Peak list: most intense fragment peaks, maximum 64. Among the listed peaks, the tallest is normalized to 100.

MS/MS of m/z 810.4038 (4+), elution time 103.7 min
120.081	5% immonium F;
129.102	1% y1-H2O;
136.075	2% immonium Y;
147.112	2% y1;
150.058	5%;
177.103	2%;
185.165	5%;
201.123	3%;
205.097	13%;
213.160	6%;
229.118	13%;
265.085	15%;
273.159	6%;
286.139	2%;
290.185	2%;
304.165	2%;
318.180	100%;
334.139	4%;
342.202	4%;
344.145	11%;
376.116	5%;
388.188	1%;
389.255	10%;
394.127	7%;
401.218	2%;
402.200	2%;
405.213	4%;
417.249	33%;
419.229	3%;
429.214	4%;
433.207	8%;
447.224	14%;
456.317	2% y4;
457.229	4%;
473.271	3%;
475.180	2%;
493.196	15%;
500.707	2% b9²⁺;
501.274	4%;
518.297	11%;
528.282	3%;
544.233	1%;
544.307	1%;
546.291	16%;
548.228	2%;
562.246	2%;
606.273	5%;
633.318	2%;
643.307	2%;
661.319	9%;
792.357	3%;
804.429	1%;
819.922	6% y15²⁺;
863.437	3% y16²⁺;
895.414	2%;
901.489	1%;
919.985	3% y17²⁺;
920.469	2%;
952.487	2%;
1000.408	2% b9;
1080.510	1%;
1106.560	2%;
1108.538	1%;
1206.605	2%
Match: EHAFQGTNDLSTVLSPSTFTDEGGYKPVLK (60%)

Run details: Proteins were cut into peptides with trypsin. Fragmentation was done with HCD.